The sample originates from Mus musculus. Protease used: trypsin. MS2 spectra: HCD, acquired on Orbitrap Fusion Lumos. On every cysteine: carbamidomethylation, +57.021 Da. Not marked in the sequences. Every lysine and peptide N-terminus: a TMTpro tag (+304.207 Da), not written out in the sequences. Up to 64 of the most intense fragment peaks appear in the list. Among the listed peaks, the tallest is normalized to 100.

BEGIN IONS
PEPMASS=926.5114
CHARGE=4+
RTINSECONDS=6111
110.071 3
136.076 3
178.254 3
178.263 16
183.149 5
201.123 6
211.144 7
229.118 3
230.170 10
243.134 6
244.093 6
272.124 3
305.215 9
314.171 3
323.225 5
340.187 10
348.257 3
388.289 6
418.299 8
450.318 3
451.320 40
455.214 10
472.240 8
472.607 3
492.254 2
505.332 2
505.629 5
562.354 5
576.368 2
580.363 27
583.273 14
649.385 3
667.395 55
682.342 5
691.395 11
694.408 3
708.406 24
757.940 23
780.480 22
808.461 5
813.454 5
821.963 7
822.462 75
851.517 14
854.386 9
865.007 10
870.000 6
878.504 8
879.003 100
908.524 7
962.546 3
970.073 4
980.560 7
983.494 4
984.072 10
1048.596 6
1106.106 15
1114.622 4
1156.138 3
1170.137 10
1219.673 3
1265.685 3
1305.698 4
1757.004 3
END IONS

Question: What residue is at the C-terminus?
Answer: K, that is, lysine.

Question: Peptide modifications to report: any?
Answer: No modification to report.

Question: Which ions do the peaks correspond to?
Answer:
y1: 451.320
y2: 580.363
y3: 667.395
y4: 780.480
y5: 851.517
y6: 980.560
y9: 1265.685
b1: 418.299
b2: 505.332
b3: 576.368
b4: 691.395
b6: 983.494
b7^2: 708.406
b8^2: 757.940
b9^2: 822.462
b10: 1757.004
b10^2: 879.003
b12^2: 984.072
b13^2: 1048.596
b14^2: 1106.106
b15^2: 1170.137
b16^2: 1219.673
b18^2: 1305.698
y2-H2O: 562.354
y3-H2O: 649.385
y6-H2O: 962.546
b9-H2O^2: 813.454
b10-H2O^2: 870.000
internal-LP-CO: 183.149
internal-LS: 201.123
internal-LP: 211.144
internal-VE: 229.118
internal-EL: 243.134
internal-DQ: 244.093
internal-VGD: 272.124
internal-LEA: 314.171
internal-ELP: 340.187
internal-PLED: 455.214
internal-PLEDQ: 583.273
internal-PLEDQV: 682.342
immonium Y: 136.076
whole tag: 305.215

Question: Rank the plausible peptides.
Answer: LSADYEKVELPLEDQVGDLEALSEK
Match confidence: confident